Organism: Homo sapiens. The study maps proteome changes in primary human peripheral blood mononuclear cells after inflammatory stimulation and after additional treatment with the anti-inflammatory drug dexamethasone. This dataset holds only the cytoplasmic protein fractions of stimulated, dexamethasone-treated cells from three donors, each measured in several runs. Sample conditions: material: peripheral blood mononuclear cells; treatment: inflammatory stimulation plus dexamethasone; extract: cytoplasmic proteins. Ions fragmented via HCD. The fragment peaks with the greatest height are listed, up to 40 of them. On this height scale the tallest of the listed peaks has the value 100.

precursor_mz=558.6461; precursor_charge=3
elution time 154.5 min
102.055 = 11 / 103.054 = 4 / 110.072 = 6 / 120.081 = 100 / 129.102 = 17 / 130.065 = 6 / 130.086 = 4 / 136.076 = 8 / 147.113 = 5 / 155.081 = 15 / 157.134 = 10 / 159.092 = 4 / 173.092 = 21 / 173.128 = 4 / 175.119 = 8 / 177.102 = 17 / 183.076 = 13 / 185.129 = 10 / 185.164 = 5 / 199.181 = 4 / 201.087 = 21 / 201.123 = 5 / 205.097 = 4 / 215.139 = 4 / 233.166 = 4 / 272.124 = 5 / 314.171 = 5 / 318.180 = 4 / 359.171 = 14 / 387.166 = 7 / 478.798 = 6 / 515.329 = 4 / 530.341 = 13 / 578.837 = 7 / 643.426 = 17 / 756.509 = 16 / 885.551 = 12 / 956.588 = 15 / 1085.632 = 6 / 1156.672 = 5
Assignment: EAGFLAEAELLNLRK
Confidence: 99%
PTMs: none; Precursor mass error: +1.0 ppm; Share of listed intensity explained: 79%; Bond coverage: 9 of 14; From protein: Transketolase (TKT, P29401); Protein positions: 88-102; Neutral mass: 1672.916 Da
Assigned peaks: 120.08 is F immonium; 173.09 is a2; 201.09 is b2; 177.10 is int. GF-CO; 643.43 is y5; 129.10 is y1-H2O; 756.51 is y6; 956.59 is y8; 530.34 is y4; 183.08 is b2-H2O; 885.55 is y7; 102.06 is a1; 157.13 is int. LA-CO; 185.13 is int. LA; 387.17 is b4-H2O; 578.84 is y10^2; 1085.63 is y9; 478.80 is y8^2; 314.17 is int. LAE; 272.12 is int. AEA; 1156.67 is y10; 147.11 is y1; 205.10 is int. GF; 130.09 is y1-NH3; 318.18 is int. GFL